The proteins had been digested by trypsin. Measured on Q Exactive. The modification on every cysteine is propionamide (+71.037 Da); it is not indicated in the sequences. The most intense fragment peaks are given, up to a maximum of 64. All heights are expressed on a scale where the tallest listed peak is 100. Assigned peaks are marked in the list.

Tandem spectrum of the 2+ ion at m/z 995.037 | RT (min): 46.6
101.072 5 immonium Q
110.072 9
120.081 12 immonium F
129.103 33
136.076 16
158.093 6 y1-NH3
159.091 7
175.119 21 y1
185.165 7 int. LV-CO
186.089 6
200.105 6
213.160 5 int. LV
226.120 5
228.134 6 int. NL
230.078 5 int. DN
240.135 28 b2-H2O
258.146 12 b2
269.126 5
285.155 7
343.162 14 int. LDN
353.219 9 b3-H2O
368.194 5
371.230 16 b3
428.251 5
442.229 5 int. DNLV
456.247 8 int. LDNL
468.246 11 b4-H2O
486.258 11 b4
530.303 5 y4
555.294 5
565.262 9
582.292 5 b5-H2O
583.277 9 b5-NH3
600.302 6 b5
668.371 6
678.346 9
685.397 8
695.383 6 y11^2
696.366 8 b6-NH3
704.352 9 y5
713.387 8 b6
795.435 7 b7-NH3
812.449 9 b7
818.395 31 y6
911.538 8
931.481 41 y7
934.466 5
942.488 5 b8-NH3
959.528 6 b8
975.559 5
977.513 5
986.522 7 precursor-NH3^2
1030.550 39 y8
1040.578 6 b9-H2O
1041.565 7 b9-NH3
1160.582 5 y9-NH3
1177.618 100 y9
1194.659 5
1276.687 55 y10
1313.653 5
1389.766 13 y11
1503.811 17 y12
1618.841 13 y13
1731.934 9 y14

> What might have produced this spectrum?
EKLDNLVFVINCNLQR
Confidence in the match: 99%

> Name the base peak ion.
Ion y9 is the peak at m/z 1177.618: the last 9 residues (FVINCNLQR), charge 1+.

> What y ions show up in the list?
y1, y4, y5, y6, y7, y8, y9, y10, y11, y12, y13 and y14.

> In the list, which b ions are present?
b2, b3, b4, b5, b6, b7 and b8.